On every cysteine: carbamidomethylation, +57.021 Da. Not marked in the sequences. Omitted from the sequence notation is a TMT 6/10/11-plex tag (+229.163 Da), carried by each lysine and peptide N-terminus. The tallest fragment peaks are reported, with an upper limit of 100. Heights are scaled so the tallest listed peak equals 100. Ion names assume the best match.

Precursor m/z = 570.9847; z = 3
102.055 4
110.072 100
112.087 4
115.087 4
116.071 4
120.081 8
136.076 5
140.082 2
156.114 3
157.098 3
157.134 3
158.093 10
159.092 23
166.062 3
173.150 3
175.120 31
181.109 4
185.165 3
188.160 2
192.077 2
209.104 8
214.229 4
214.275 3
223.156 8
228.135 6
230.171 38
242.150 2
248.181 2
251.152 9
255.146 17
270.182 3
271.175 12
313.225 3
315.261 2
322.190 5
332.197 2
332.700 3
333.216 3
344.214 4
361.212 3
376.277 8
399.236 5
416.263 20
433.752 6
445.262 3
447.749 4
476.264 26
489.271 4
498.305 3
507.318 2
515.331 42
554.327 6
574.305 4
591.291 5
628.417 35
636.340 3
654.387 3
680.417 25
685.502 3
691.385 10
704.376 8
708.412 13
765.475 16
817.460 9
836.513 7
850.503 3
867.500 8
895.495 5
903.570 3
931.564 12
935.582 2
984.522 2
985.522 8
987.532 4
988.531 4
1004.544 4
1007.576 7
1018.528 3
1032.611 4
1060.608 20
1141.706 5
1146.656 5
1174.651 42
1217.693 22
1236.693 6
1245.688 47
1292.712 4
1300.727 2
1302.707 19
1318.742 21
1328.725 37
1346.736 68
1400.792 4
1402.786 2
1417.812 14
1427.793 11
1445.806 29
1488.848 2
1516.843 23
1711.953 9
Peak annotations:
- y1, 175.120
- y4, 476.264
- y5, 591.291
- y6, 704.376
- y7, 817.460
- b4, 708.412
- b5 2+, 447.749
- b6, 1007.576
- b9, 1292.712
- y1-NH3, 158.093
- y2-NH3, 255.146
- y8-H2O, 985.522
- b3-NH3, 554.327
- b4-NH3, 691.385
- a4, 680.417
- imm. H, 110.072
- imm. R-NH3, 112.087
- imm. F, 120.081
- imm. W, 159.092
- cleaved tag, 230.171
Sequence: RGQHWLLDGFPR (prob. 0.99)
Calculated monoisotopic mass: 1709.9317 Da | Error: +0.3 ppm | Bonds covered: 7 of 11 | Source protein: Adenylate kinase 4, mitochondrial (AK4, P27144) | Location: 81-92 | Taxon: Homo sapiens

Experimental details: The sample was obtained from Homo sapiens. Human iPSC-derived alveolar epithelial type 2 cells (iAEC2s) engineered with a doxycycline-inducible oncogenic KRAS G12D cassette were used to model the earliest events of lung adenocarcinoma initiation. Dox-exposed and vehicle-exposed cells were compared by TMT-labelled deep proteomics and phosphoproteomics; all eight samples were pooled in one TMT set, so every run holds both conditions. The sample: strain: iPSC line with NKX2-1 GFP and SFTPC tdTomato reporters; material: iPSC-derived alveolar epithelial type 2 cells; genotype: doxycycline-inducible KRAS G12D in AAVS1; extract: whole proteome; tmt mix: doxycycline vs vehicle. The protein sample was treated with trypsin for digestion. Instrument for these spectra: Q Exactive HF-X. Fragment m/z values are singly charged equivalents where a charge could be assigned, and as recorded otherwise.